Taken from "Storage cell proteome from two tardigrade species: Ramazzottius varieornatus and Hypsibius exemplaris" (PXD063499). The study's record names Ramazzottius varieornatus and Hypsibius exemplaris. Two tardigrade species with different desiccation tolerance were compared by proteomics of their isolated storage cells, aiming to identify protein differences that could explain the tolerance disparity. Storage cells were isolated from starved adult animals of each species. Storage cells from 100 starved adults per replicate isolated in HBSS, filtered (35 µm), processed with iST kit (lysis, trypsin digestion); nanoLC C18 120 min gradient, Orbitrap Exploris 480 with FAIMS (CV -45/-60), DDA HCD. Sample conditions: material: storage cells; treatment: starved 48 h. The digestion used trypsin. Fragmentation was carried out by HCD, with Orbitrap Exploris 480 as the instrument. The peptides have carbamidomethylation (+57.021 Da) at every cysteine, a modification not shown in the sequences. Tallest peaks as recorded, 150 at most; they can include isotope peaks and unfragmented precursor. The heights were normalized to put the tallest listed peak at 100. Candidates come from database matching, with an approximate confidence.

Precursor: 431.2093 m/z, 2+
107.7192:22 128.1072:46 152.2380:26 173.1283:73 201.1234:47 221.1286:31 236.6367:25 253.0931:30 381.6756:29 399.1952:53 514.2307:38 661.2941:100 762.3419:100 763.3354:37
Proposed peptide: VTFDHDK
Certainty: confident, 98%
Molecular formula: C38H56N10O13
Calculated monoisotopic mass: 860.4028 Da
Precursor error: +1.4 ppm
Intensity explained: 72%
Bonds covered: 4 of 6
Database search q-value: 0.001
Protein match: Lysosome-associated membrane glycoprotein 5 (BV898_13336, A0A1W0WB51)
Protein positions: 222-228
Precursor neutral mass: 860.404 Da
What each peak is:
- 399.1952: y3
- 514.2307: y4
- 661.2941: y5
- 762.3419: y6
- 381.6756: y6²⁺
- 201.1234: b2
- 173.1283: a2
- 253.0931: internal DH